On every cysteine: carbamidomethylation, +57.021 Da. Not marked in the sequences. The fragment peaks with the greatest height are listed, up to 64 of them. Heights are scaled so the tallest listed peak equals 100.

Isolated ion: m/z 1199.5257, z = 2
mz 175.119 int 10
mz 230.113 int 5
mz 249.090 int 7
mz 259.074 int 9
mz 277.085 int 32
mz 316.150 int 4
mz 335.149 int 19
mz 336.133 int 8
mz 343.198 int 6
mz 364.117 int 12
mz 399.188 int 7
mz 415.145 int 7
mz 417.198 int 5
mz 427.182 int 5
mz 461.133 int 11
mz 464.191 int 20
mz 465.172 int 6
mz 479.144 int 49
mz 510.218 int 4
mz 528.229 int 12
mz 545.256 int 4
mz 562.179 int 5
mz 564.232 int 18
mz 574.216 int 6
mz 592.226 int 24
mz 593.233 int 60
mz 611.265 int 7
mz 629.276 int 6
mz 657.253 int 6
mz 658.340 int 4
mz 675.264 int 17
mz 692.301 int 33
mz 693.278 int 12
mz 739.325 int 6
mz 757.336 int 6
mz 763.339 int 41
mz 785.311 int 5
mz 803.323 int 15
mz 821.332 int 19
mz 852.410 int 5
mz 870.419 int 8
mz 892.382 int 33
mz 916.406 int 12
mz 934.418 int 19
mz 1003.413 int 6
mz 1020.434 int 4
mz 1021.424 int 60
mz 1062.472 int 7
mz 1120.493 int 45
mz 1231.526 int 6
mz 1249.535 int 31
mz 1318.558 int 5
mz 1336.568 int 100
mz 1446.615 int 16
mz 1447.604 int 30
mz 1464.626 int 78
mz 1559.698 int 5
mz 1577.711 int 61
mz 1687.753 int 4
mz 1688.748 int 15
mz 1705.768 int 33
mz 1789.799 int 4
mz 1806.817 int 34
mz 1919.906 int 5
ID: M(+15.99)ESDLTQLQSEVEEAVQ(+0.98)ECR
Est. probability: 99%
Close rivals: none
PTMs: oxidation on M1 and deamidation on Q17 | Elemental formula: C95H156N26O42S2 | Calculated mass: 2397.0312 Da | Error: +2.4 ppm | Cleavages seen: 18 of 19 | Observed mass: 2397.037 Da | Order taken from the database: M1-E2
Assignments: 175.119 [y1 +R] | 335.149 [y2 +C] | 464.191 [y3 +E] | 593.233 [y4 +Q(+0.98)] | 692.301 [y5 +V] | 763.339 [y6 +A] | 892.382 [y7 +E] | 1021.424 [y8 +E] | 1120.493 [y9 +V] | 1249.535 [y10 +E] | 1336.568 [y11 +S] | 1464.626 [y12 +Q] | 1577.711 [y13 +L] | 1705.768 [y14 +Q] | 1806.817 [y15 +T] | 1919.906 [y16 +L] | 277.085 [b2 +M(+15.99)E] | 364.117 [b3 +S] | 479.144 [b4 +D] | 592.226 [b5 +L] | 693.278 [b6 +T] | 821.332 [b7 +Q] | 934.418 [b8 +L] | 1062.472 [b9 +Q] | 1003.413 [y8-H2O] | 1231.526 [y10-H2O] | 1318.558 [y11-H2O] | 1446.615 [y12-H2O] | 1447.604 [y12-NH3] | 1559.698 [y13-H2O] | 1687.753 [y14-H2O] | 1789.799 [y15-NH3] | 259.074 [b2-H2O] | 415.145 [b4-CH4SO] | 461.133 [b4-H2O] | 528.229 [b5-CH4SO] | 574.216 [b5-H2O] | 629.276 [b6-CH4SO] | 675.264 [b6-H2O] | 757.336 [b7-CH4SO] | 803.323 [b7-H2O] | 870.419 [b8-CH4SO] | 916.406 [b8-H2O] | 249.090 [a2] | 564.232 [a5] | 230.113 [int(TQ)] | 316.150 [int(SDL)] | 343.198 [int(LTQ)] | 417.198 [int(SDLT)]

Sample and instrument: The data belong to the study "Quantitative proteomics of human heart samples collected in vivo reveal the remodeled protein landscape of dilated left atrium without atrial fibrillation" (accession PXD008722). The material is from Homo sapiens. The sample was digested using trypsin. Spectra were acquired by HCD fragmentation; the instrument was Q Exactive.